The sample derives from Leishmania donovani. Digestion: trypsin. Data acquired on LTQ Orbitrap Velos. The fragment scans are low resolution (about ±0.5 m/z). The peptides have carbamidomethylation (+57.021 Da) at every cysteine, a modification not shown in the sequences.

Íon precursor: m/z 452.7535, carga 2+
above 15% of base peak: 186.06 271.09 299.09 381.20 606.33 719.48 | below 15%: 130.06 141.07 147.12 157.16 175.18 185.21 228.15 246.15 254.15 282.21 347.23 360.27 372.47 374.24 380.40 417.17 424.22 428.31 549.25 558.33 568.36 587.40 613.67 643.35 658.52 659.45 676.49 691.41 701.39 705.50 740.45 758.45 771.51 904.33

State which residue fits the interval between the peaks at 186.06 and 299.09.
The two peaks differ by 113.03; this matches leucine or isoleucine (L/I), residue mass 113.08.

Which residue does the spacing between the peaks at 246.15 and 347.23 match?
A gap of 101.08 fits threonine (T), residue mass 101.05.

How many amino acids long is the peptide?
9 residues.

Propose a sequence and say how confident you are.
GGAICVTVK 99%

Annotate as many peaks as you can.
- 606.33: y5
- 719.48: y6
- 271.09: a4
- 299.09: b4
- 186.06: b3
- 347.23: y3
- 246.15: y2
- 558.33: b6
- 147.12: y1
- 659.45: b7
- 758.45: b8
- 740.45: b8-H2O
- 130.06: y1-NH3
- 228.15: y2-H2O
- 424.22: y8++
- 360.27: y6++
- 428.31: y4-H2O
- 701.39: y6-H2O

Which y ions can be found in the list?
y1, y2, y3, y5, y6 and y8.

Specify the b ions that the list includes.
b3, b4, b6, b7 and b8.

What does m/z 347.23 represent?
The ion y3 accounts for m/z 347.23: the last 3 residues (TVK), charge 1+.